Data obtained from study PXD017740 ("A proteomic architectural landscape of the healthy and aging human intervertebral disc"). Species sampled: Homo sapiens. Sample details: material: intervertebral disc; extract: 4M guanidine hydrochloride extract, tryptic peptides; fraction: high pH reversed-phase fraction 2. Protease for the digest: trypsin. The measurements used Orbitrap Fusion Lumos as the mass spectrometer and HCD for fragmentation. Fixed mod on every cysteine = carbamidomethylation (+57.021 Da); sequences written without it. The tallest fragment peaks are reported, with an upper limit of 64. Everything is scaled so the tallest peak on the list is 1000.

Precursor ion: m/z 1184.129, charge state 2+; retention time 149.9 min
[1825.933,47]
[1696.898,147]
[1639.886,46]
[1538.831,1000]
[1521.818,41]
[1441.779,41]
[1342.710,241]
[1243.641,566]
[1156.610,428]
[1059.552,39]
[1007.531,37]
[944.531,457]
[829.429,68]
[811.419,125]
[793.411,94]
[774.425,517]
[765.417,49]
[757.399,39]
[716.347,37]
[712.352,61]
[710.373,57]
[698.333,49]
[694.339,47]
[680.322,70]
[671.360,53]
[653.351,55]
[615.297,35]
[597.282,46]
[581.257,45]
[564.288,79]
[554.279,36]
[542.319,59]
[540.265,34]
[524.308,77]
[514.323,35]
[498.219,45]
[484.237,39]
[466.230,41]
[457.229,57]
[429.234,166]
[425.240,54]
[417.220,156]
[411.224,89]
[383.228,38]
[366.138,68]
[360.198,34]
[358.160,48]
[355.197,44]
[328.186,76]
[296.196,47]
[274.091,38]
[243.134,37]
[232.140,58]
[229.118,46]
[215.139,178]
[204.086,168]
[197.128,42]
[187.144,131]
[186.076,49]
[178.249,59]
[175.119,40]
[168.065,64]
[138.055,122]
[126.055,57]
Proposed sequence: TIVDLEGTPVVSPDGLPLFGQGR, probability 99%
Modifications: none | Chemical formula: C106H171N27O34 | Theoretical neutral mass: 2366.2482 Da | Intensity explained: 79% | Bond coverage: 18 of 22 | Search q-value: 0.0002 | Protein: Fibronectin type III domain-containing protein 1 (FNDC1, Q4ZHG4) | Residues: 1391-1413 | Organism: Homo sapiens | Neutral mass: 2366.243 Da | Order not fixed by the main ion series: T1-I2, V3-D4, G15-L16, P17-L18
Assigned peaks: y1 = 175.119, a2 = 187.144, b2-H2O = 197.128, b2 = 215.139, internal-DL = 229.118, y2 = 232.140, internal-LE = 243.134, b3-H2O = 296.196, internal-IVD = 328.186, internal-GTPV = 355.197, internal-DLE = 358.160, y3 = 360.198, internal-PVVS = 383.228, b4-H2O = 411.224, y4 = 417.220, b4 = 429.234, internal-VDLE = 457.229, a5 = 514.323, b5-H2O = 524.308, b5 = 542.319, y5 = 564.288, b6-H2O = 653.351, b6 = 671.360, b7-H2O = 710.373, y7-NH3 = 757.399, y7 = 774.425, b8-H2O = 811.419, b8 = 829.429, y9 = 944.531, b10-H2O = 1007.531, y10 = 1059.552, y11 = 1156.610, y12 = 1243.641, y13 = 1342.710, y14 = 1441.779, y15 = 1538.831, y16 = 1639.886, y17 = 1696.898, y18 = 1825.933